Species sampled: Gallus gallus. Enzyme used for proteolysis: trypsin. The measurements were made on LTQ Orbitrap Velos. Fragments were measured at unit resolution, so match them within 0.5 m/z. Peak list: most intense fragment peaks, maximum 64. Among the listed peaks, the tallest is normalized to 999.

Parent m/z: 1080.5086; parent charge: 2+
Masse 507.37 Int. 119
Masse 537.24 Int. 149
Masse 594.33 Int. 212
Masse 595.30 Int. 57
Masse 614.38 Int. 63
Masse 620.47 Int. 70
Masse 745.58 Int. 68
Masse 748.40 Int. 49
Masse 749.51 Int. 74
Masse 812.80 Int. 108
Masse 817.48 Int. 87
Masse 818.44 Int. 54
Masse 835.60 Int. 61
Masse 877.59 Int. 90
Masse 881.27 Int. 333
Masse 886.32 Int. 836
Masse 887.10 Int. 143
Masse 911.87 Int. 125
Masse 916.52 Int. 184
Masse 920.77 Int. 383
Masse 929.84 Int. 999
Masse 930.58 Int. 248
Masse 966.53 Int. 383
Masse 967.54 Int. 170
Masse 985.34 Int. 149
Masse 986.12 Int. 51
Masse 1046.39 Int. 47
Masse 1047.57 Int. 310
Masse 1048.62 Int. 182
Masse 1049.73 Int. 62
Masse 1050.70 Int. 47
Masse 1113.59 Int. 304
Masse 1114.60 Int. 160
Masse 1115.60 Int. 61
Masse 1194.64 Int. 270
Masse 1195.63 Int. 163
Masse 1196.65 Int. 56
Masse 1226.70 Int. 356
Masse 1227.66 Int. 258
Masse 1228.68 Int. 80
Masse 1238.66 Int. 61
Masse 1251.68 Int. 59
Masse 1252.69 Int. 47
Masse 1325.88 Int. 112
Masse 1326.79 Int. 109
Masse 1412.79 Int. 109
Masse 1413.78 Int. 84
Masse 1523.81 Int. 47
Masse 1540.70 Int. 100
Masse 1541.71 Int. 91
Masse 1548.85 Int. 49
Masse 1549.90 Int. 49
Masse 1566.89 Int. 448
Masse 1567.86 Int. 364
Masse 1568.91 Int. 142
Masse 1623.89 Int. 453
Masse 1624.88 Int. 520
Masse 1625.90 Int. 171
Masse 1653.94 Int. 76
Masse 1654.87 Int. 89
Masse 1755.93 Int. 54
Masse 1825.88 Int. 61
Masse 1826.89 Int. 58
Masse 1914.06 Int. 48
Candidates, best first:
* [Acetyl]-MEPHGPGSVLFGC[Carbamidomethyl]ELTASTK | 99%
Chemical formula: C93H146N24O31S2
Mass error: -0.0 ppm
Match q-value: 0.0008
Protein match: Nucleophosmin/nucleoplasmin 3 (NPM3, A0A8V0ZN24)
Protein positions: 1-20
Measured neutral mass: 2159.003 Da
Peaks accounted for:
507.37,y5
537.24,b4
594.33,b5
595.30,b5 M+1
620.47,y6
748.40,b7
749.51,y7
812.80,y16 2+
817.48,b8-H2O
818.44,b8-H2O M+1
835.60,b8
881.27,y17 2+
916.52,b9-H2O
920.77,y18-H2O 2+
929.84,y18 2+
966.53,y9
967.54,y9 M+1
1047.57,b10
1048.62,b10 M+1
1113.59,y10
1114.60,y10 M+1
1194.64,b11
1195.63,b11 M+1
1226.70,y11
1227.66,y11 M+1
1251.68,b12
1252.69,b12 M+1
1325.88,y12
1326.79,y12 M+1
1412.79,y13
1413.78,y13 M+1
1540.70,b14
1541.71,b14 M+1
1548.85,y15-H2O
1566.89,y15
1567.86,y15 M+1
1623.89,y16
1624.88,y16 M+1
1653.94,b15
1654.87,b15 M+1
1825.88,b17
1826.89,b17 M+1